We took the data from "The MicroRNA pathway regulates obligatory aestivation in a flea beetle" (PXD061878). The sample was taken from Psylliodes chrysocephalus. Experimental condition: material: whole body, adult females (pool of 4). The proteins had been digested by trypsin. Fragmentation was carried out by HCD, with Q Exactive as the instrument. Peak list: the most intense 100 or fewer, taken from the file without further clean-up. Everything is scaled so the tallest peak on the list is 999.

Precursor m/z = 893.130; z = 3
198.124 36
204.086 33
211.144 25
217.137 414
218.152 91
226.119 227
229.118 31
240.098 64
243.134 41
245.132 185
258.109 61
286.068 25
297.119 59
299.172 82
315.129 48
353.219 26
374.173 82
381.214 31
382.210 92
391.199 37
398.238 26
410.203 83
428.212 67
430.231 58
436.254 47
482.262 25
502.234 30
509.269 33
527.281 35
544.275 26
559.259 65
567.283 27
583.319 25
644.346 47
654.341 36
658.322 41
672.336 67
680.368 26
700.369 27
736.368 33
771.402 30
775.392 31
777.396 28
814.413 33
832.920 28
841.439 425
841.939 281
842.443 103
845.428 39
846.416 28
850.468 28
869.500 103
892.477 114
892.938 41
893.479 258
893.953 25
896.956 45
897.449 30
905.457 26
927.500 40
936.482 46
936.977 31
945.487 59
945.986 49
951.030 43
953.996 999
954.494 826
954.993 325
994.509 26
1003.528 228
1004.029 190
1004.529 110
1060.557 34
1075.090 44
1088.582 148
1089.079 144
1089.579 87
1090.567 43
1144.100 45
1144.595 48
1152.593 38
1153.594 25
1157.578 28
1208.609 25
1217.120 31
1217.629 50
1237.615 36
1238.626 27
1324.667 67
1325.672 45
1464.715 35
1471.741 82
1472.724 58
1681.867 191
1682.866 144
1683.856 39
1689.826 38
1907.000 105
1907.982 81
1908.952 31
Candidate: MIEQGLVPQPIFSFYLNRNPDAK
Estimated confidence: secure
Modifications: none
Calculated mass: 2676.3734 Da
Bonds covered: 18 of 22
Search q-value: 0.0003
Protein: Peptidase A1 domain-containing protein (PSYICH_LOCUS2317, A0A9P0CCU8)
Neutral mass: 2676.368 Da
Marked peaks: {"198.124": "int. PQ-28", "211.144": "int. PI", "217.137": "a2", "218.152": "y2", "226.119": "int. PQ", "240.098": "int. EQ-18", "243.134": "int. IE", "245.132": "b2", "258.109": "int. EQ", "297.119": "int. EQG-18", "299.172": "int. QGL", "315.129": "int. EQG", "374.173": "b3", "391.199": "int. YLN", "398.238": "int. QGLV", "428.212": "int. IEQG", "430.231": "y4", "436.254": "int. PQPI", "502.234": "b4", "544.275": "y5", "559.259": "b5", "644.346": "a6", "654.341": "b6-18", "672.336": "b6", "700.369": "y6", "736.368": "y12^2+", "771.402": "b7", "814.413": "y7", "832.920": "y14-17^2+", "841.439": "y14^2+", "841.939": "y14^2+ iso1", "842.443": "y14^2+ iso2", "896.956": "y15-17^2+", "905.457": "y15^2+", "927.500": "y8", "945.487": "y16-17^2+", "945.986": "y16-17^2+ iso1", "953.996": "y16^2+", "954.494": "y16^2+ iso1", "954.993": "y16^2+ iso2", "994.509": "y17-18^2+", "1003.528": "y17^2+", "1004.029": "y17^2+ iso1", "1004.529": "y17^2+ iso2", "1088.582": "y19^2+", "1089.079": "y19^2+ iso1", "1089.579": "y19^2+ iso2", "1090.567": "y9", "1144.100": "y20-17^2+", "1144.595": "y20-17^2+ iso1", "1152.593": "y20^2+", "1208.609": "y21-17^2+", "1217.120": "y21^2+", "1217.629": "y21^2+ iso1", "1237.615": "y10", "1238.626": "y10 iso1", "1324.667": "y11", "1325.672": "y11 iso1", "1471.741": "y12", "1681.867": "y14", "1682.866": "y14 iso1", "1683.856": "y14 iso2", "1907.000": "y16"}